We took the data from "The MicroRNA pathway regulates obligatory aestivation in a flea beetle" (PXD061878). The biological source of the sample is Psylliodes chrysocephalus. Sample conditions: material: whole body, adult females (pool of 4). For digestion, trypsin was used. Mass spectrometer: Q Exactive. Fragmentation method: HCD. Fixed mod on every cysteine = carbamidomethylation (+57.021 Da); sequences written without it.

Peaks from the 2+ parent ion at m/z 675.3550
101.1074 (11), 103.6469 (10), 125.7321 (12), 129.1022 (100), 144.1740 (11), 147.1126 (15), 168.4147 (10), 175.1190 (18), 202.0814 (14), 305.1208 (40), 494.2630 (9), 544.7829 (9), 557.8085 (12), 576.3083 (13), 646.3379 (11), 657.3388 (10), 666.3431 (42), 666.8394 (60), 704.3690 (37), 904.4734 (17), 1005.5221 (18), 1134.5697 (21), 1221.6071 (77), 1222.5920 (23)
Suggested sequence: KSETSIQNSISR (prob. 0.99)
Chemical formula: C54H96N18O22; Monoisotopic mass: 1348.6947 Da; Precursor error: +0.6 ppm; Cleavages seen: 8 of 11; From protein: 3-hydroxyacyl-CoA dehydrogenase (PSYICH_LOCUS1880, A0A9P0CG67); Protein's organism: Psylliodes chrysocephalus; Order not shown by the fragments: S5-I6, N8-I10
Fragment assignments:
mz,ion
101.1074,a1
175.1190,y1
202.0814,int NS
494.2630,y9-H2O²⁺
544.7829,b10²⁺
576.3083,y5
646.3379,b6
666.3431,parent-H2O²⁺
666.8394,parent-NH3²⁺
704.3690,y6
904.4734,y8
1005.5221,y9
1134.5697,y10
1221.6071,y11